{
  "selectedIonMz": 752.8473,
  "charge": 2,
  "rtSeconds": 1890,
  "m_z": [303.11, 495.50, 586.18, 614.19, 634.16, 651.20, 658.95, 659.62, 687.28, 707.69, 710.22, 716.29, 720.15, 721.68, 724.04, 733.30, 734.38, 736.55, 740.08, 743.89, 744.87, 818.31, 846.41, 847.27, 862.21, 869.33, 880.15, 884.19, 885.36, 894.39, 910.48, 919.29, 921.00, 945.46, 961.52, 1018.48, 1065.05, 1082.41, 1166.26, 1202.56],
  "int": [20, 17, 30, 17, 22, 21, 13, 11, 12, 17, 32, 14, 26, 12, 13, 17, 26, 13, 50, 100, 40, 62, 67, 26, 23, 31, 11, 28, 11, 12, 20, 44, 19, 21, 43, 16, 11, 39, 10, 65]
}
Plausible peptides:
1. STAYYTPSFAIHM[Oxidation] 98%
Elemental formula: C69H97N15O21S
Monoisotopic mass: 1503.6704 Da
Bonds covered: 7 of 12
Taxon: Lactiplantibacillus plantarum
Measured neutral mass: 1503.680 Da
Fragment matches: 743.89 p-H2O(2+), 1202.56 b11, 818.31 y7, 919.29 y8, 1082.41 y9, 586.18 b5, 634.16 y5, 303.11 y2, 1018.48 b9, 658.95 y11(2+), 687.28 b6

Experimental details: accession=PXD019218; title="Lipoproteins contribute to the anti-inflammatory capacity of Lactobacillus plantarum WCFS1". The sample under study is from Lactiplantibacillus plantarum WCFS1. Peptides were produced with trypsin as the protease. MS instrument: LTQ Orbitrap | fragmentation: CID. Fragments were measured at unit resolution, so match them within 0.5 m/z.